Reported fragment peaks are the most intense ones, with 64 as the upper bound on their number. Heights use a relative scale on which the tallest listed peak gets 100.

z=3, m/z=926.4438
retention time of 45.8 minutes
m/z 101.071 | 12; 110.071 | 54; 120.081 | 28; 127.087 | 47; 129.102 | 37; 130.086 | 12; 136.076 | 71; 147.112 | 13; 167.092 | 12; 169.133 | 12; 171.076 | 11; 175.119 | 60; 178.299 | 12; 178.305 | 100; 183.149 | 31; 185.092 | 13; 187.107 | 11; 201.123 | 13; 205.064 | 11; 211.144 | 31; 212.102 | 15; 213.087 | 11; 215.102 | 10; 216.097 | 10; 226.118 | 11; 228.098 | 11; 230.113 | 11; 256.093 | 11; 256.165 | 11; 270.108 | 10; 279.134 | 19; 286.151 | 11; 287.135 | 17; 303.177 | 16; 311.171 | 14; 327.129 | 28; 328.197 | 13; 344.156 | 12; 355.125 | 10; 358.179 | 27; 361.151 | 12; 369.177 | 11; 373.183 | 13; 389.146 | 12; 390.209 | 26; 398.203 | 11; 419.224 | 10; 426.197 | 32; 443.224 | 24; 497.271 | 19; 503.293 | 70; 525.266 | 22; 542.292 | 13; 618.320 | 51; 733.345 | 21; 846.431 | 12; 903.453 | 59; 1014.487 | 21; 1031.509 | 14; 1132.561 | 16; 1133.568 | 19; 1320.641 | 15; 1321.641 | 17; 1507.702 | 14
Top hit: VDK[Carbamyl]GVVPLM[Oxidation]GSEGESTTQGLDDLSQR (90%)
PTMs: carbamylation on K3 and oxidation on M9
Formula: C113H189N33O46S
Calculated mass: 2776.3185 Da
Error: -3.2 ppm
Share of listed intensity explained: 56%
Neutral mass: 2776.310 Da
Marked peaks:
m/z 101.071 | 12 imm(Q); 110.071 | 54 unknown; 120.081 | 28 unknown; 127.087 | 47 unknown; 129.102 | 37 unknown; 130.086 | 12 unknown; 136.076 | 71 unknown; 147.112 | 13 unknown; 167.092 | 12 unknown; 169.133 | 12 unknown; 171.076 | 11 unknown; 175.119 | 60 y1; 178.299 | 12 unknown; 178.305 | 100 unknown; 183.149 | 31 PL-CO internal; 185.092 | 13 b3-NH3²⁺; 187.107 | 11 a2; 201.123 | 13 LS internal; 205.064 | 11 M[Oxidation]G internal; 211.144 | 31 PL internal; 212.102 | 15 TQ-H2O internal; 213.087 | 11 unknown; 215.102 | 10 b2; 216.097 | 10 SQ internal; 226.118 | 11 unknown; 228.098 | 11 unknown; 230.113 | 11 TQ internal; 256.093 | 11 unknown; 256.165 | 11 GVV internal; 270.108 | 10 unknown; 279.134 | 19 unknown; 286.151 | 11 y2-NH3; 287.135 | 17 DK[Carbamyl] internal; 303.177 | 16 y2; 311.171 | 14 unknown; 327.129 | 28 unknown; 328.197 | 13 K[Carbamyl]GV internal; 344.156 | 12 DK[Carbamyl]G internal; 355.125 | 10 unknown; 358.179 | 27 PLM[Oxidation] internal; 361.151 | 12 unknown; 369.177 | 11 b3-NH3; 373.183 | 13 y3-NH3; 389.146 | 12 unknown; 390.209 | 26 y3; 398.203 | 11 unknown; 419.224 | 10 unknown; 426.197 | 32 b4-NH3; 443.224 | 24 b4; 497.271 | 19 unknown; 503.293 | 70 y4; 525.266 | 22 b5-NH3; 542.292 | 13 b5; 618.320 | 51 y5; 733.345 | 21 y6; 846.431 | 12 y7; 903.453 | 59 y8; 1014.487 | 21 y9-NH3; 1031.509 | 14 y9; 1132.561 | 16 y10; 1133.568 | 19 y10 iso1; 1320.641 | 15 y12; 1321.641 | 17 y12 iso1; 1507.702 | 14 unknown

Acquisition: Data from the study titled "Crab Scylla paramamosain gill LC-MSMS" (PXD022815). Sample: Scylla paramamosain. Proteolytic enzyme: trypsin. Acquisition: HCD on Orbitrap Fusion Lumos.